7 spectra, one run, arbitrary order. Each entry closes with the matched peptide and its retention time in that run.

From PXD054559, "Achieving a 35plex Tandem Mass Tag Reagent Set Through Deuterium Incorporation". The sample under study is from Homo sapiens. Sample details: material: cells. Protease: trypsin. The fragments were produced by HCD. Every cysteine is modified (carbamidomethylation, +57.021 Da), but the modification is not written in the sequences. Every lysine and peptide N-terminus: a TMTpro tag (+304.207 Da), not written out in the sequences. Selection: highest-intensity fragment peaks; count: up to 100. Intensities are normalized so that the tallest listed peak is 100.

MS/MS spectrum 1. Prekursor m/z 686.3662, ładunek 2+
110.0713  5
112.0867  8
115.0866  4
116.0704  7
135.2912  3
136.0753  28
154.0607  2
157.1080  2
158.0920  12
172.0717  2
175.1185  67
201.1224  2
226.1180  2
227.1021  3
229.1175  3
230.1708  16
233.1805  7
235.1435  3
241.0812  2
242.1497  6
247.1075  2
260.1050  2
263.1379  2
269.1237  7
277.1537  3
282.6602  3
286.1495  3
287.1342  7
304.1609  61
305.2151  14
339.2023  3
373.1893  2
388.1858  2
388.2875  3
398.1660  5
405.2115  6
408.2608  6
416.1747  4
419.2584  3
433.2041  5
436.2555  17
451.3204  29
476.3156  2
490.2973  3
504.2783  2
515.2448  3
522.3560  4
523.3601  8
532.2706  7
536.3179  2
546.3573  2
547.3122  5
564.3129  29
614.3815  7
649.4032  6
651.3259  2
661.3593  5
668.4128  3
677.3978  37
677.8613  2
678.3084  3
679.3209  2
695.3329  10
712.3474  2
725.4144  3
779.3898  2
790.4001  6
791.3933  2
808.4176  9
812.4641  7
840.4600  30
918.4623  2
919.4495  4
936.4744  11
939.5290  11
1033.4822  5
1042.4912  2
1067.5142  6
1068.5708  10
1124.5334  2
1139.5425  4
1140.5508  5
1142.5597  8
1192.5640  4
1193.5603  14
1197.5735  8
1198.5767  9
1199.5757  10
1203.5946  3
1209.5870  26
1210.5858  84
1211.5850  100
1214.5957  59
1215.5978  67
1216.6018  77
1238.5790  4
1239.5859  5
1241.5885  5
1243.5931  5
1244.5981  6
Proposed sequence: MQLYVEER
ID confidence: 99%
Fragment assignments:
Imm-R-17 112.09
Imm-Y 136.08
y1-18 157.11
y1-17 158.09
y1 175.12
y2-18 286.15
y2-17 287.13
y2 304.16
cleaved tag 305.22
QLY internal 405.21
a1 408.26
y3-17 416.17
y3 433.20
b1 436.26
QLYV internal 504.28
y4-17 515.24
y4 532.27
a2 536.32
b2 564.31
a3 649.40
b3 677.40
y5-17 678.31
y5 695.33
y6-17 791.39
y6 808.42
a4 812.46
b4 840.46
y7-18 918.46
y7-17 919.45
y7 936.47
b5 939.53
b6 1068.57
Elution time: 41.4 minutes

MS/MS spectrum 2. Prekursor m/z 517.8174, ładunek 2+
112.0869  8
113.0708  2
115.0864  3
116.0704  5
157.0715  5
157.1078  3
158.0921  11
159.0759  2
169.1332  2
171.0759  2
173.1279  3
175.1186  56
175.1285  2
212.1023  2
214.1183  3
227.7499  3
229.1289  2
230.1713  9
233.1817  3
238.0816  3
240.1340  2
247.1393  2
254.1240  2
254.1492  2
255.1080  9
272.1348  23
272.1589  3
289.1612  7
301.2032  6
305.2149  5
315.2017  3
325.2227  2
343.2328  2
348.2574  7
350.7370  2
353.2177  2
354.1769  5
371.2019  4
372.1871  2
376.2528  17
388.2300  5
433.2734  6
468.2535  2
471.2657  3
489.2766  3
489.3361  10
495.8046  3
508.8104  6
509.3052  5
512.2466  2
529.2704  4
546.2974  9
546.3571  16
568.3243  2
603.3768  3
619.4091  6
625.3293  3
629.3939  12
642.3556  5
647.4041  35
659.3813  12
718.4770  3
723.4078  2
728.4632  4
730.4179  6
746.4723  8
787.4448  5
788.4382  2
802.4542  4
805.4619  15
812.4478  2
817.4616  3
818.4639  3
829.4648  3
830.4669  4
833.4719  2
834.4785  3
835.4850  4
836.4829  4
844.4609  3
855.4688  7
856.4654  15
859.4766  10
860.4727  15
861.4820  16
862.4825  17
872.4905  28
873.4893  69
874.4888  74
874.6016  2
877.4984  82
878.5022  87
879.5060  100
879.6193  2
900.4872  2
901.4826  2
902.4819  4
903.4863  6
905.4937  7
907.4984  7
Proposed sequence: ALGTVNR
ID confidence: 99%
Fragment assignments:
Imm-R-17 112.09
y1-18 157.11
y1-17 158.09
y1 175.12
LGT-18 internal 254.15
y2-17 272.13
LGT internal 272.16
y2 289.16
cleaved tag 305.21
a1 348.26
y3-17 371.20
GTVN internal 372.19
b1 376.25
y3 388.23
y4-18 471.27
y4 489.28
b2 489.34
parent-18^2 508.81
parent-17^2 509.31
y5-17 529.27
y5 546.30
b3 546.36
a4 619.41
b4-18 629.39
y6-17 642.36
b4 647.40
y6 659.38
a5 718.48
b5-18 728.46
b5 746.47
Elution time: 17.2 minutes

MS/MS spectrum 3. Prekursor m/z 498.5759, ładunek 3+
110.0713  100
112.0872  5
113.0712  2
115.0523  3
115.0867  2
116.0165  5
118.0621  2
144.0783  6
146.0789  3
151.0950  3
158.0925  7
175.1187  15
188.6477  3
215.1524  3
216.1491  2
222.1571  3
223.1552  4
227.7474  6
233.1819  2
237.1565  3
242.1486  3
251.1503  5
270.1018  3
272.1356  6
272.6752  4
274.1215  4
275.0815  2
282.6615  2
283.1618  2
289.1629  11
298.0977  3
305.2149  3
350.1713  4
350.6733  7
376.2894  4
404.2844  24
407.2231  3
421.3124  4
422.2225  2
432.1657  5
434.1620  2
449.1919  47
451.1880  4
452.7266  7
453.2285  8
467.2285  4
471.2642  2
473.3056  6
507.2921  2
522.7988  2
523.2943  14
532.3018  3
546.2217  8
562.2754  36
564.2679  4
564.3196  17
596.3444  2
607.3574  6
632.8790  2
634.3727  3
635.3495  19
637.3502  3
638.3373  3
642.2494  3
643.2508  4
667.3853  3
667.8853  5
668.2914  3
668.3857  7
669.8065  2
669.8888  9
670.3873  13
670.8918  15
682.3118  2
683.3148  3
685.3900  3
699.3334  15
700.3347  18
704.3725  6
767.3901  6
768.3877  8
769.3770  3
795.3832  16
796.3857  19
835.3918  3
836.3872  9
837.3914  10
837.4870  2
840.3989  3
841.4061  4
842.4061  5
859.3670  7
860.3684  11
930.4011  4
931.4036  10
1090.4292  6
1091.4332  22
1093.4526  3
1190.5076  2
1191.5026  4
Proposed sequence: VCACHLCGGR
ID confidence: 99%
Fragment assignments:
Imm-H 110.07
Imm-R-17 112.09
y1-17 158.09
y1 175.12
HL-28 internal 223.16
HL internal 251.15
CH-28 internal 270.10
y3-17 272.14
LC internal 274.12
CGG internal 275.08
y3 289.16
CH internal 298.10
cleaved tag 305.21
y6^2 350.17
a1 376.29
b1 404.28
y4-17 432.17
y4 449.19
y5 562.28
b2 564.32
a3 607.36
b3 635.35
y6-17 682.31
y6 699.33
a4 767.39
b4 795.38
y7 859.37
y8 930.40
y9 1090.43
Elution time: 14.9 minutes

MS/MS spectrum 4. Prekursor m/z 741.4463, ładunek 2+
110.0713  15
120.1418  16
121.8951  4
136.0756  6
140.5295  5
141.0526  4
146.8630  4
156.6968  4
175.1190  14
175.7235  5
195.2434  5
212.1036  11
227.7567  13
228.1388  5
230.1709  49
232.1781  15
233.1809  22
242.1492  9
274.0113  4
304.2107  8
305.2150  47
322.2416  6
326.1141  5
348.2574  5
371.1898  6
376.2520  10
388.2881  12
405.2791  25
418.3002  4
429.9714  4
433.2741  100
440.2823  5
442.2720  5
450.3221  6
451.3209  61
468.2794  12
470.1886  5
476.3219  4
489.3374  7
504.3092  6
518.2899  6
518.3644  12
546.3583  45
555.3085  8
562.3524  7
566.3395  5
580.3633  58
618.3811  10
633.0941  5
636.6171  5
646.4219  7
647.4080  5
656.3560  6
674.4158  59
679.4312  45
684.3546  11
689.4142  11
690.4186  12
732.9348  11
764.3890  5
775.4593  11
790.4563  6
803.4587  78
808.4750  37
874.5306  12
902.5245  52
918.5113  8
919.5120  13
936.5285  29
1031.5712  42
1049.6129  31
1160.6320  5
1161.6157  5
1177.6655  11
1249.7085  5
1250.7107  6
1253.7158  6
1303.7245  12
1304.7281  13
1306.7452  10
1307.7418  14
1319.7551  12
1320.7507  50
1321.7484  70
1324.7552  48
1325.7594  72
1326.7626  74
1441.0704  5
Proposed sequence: QLQEVEK
ID confidence: 99%
Fragment assignments:
LQ internal 242.15
cleaved tag 305.22
LQE internal 371.19
a1 405.28
b1 433.27
y1 451.32
a2 518.36
b2 546.36
y2-18 562.35
y2 580.36
a3 646.42
b3 674.42
y3 679.43
parent-17^2 732.93
a4 775.46
y4-18 790.46
b4 803.46
y4 808.48
a5 874.53
b5 902.52
y5-17 919.51
y5 936.53
b6 1031.57
y6 1049.61
Elution time: 28.7 minutes

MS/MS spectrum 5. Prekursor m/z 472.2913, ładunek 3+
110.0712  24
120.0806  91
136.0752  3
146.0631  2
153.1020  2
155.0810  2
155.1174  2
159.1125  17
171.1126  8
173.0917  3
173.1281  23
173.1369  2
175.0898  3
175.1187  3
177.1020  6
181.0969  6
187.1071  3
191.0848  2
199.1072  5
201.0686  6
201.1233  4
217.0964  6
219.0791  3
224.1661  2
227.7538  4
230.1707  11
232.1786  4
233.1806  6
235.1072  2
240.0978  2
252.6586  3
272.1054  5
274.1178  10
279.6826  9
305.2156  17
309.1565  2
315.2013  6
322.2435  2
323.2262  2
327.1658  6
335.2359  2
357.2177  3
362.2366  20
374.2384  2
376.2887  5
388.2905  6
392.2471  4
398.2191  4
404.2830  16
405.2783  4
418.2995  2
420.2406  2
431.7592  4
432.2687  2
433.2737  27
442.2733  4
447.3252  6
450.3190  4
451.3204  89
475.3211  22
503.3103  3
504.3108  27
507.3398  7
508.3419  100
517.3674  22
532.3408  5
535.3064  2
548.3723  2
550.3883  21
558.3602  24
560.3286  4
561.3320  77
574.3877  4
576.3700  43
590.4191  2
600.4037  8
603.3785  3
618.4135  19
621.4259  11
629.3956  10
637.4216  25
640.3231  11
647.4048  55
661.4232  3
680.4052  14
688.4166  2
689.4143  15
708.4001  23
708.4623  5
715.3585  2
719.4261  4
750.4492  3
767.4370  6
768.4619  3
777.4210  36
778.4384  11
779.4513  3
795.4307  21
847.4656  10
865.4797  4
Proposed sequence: GITAMSVK
ID confidence: 99%
Fragment assignments:
cleaved tag 305.22
b1 362.24
a2 447.33
y1 451.32
b2 475.32
a3 548.37
y2 550.39
b3-18 558.36
b3 576.37
b4-18 629.40
y3 637.42
b4 647.40
y4-18 750.45
y4 768.46
b6-18 847.47
b6 865.48
Elution time: 46.2 minutes

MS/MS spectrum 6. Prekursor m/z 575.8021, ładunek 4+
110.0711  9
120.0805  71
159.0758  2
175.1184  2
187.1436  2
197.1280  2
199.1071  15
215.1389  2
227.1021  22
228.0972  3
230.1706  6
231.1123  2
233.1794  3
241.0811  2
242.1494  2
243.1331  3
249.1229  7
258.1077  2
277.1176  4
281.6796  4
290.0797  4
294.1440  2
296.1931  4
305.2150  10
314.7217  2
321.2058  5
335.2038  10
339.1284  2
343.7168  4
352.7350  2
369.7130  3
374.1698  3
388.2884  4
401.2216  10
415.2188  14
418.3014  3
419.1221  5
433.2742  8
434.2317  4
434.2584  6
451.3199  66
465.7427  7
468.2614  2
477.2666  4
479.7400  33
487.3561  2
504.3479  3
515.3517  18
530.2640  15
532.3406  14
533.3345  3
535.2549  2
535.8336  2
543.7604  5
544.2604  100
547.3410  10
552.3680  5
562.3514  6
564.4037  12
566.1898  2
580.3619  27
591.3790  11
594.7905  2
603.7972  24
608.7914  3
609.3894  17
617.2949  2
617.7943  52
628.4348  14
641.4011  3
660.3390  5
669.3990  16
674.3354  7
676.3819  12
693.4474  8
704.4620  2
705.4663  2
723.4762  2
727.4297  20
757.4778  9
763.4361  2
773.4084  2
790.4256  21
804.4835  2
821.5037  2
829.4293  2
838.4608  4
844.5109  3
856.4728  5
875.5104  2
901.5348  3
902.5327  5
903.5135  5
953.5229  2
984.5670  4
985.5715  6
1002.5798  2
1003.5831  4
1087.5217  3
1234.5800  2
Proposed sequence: QVHCEEFIPEFEK
ID confidence: 99%
Fragment assignments:
Imm-H 110.07
Imm-F 120.08
PE-28 internal 199.11
PE internal 227.10
EF-28 internal 249.12
EF internal 277.12
y2-18^2 281.68
CE internal 290.08
cleaved tag 305.22
b3^2 335.20
PEF internal 374.17
b4^2 415.22
CEE internal 419.12
b1 433.27
y1 451.32
y5-18^2 468.26
y5^2 477.27
b5^2 479.74
a2 504.35
b2 532.34
b6-18^2 535.25
b6^2 544.26
y2-18 562.35
CEEF internal 566.19
y2 580.36
b7-18^2 608.79
b7^2 617.79
a3 641.40
b3 669.40
b8^2 674.34
y3 727.43
b4 829.43
y4-18 838.46
y4 856.47
y5 953.52
b6 1087.52
b7 1234.58
Elution time: 59.9 minutes

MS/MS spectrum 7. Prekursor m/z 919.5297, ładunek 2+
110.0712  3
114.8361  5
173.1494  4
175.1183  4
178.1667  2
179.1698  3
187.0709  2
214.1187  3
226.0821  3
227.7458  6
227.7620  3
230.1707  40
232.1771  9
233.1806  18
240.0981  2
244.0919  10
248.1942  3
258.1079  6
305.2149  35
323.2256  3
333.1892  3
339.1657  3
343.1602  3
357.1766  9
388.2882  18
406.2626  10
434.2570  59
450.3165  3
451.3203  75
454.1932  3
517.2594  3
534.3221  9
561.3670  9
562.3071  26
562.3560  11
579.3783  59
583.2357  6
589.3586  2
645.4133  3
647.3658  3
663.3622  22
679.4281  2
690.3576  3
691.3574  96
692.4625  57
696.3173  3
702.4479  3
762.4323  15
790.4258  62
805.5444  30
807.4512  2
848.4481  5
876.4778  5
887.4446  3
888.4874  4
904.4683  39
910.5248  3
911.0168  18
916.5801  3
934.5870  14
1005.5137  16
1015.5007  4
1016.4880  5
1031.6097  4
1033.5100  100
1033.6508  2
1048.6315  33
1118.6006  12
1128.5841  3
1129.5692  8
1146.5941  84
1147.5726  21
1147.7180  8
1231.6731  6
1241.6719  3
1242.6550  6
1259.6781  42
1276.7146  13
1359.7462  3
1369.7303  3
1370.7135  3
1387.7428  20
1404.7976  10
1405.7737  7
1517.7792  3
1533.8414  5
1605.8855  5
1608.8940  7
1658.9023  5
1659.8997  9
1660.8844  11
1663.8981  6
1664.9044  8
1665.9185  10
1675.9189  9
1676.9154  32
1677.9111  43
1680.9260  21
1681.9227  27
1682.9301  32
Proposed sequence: EQEVNELLQK
ID confidence: 99%
Fragment assignments:
VN internal 214.12
NE-18 internal 226.08
QE-18 internal 240.10
NE internal 244.09
QE internal 258.11
cleaved tag 305.21
QEV-18 internal 339.17
EVN internal 343.16
QEV internal 357.18
a1 406.26
b1 434.26
y1 451.32
a2 534.32
y2-18 561.37
y2-17 562.36
y2 579.38
a3 663.36
b3 691.36
y3 692.46
a4 762.43
b4 790.43
y4 805.54
a5 876.48
b5-17 887.44
b5 904.47
parent-18^2 910.52
parent-17^2 911.02
y5-18 916.58
y5 934.59
a6 1005.51
b6-18 1015.50
b6-17 1016.49
y6-17 1031.61
b6 1033.51
y6 1048.63
a7 1118.60
b7-18 1128.58
b7-17 1129.57
b7 1146.59
b8-18 1241.67
b8-17 1242.66
b8 1259.68
a9 1359.75
b9-18 1369.73
b9-17 1370.71
b9 1387.74
y9 1404.80
Elution time: 58.2 minutes